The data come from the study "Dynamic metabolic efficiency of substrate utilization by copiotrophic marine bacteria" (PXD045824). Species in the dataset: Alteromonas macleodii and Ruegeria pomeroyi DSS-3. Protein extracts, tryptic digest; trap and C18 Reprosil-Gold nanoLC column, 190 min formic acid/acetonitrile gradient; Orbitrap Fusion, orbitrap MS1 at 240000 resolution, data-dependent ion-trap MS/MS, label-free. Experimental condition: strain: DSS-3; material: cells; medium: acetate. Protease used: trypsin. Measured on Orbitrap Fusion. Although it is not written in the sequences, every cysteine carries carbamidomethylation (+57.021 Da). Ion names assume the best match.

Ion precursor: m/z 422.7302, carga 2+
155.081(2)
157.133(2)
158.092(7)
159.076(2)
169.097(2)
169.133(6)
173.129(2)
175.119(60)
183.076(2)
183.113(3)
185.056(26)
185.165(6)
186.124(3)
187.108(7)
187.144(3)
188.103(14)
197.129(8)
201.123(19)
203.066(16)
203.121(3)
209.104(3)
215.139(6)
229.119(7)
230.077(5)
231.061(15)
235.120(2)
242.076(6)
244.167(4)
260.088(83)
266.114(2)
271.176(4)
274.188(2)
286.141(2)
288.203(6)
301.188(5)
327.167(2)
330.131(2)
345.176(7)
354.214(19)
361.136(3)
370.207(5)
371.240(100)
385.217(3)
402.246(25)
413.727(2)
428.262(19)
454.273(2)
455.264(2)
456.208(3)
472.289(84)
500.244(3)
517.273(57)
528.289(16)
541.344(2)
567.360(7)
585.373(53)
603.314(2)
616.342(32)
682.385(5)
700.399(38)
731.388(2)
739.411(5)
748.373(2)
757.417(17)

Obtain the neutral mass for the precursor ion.
(m/z − 1.00728) × 2 = 843.446 Da.

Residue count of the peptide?
The peptide has 8 residues.

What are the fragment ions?
y1 175.119 | y2 274.188 | y3 371.240 | y4 472.289 | y5 585.373 | y6 700.399 | y7 757.417 | b3 260.088 | y1-NH3 158.092 | y3-NH3 354.214 | y4-H2O 454.273 | y4-NH3 455.264 | y5-H2O 567.360 | y6-H2O 682.385 | y7-H2O 739.411 | y7-H2O++ 370.207 | b3-H2O 242.076 | b5-H2O 456.208 | parent-H2O++ 413.727 | int PV-CO 169.133 | int LT-CO 187.144 | int PV 197.129 | int DL-CO 201.123 | int LT 215.139 | int DL 229.119 | int GDL 286.141

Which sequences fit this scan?
SGDLTPVR, high, 99%
Another precursor seems to contribute: DDVDNLR, charge 2, m/z 423.70; its peaks: b2 231.061 | y2 288.203 | b3 330.131 | y3 402.246 | y4 517.273 | y5 616.342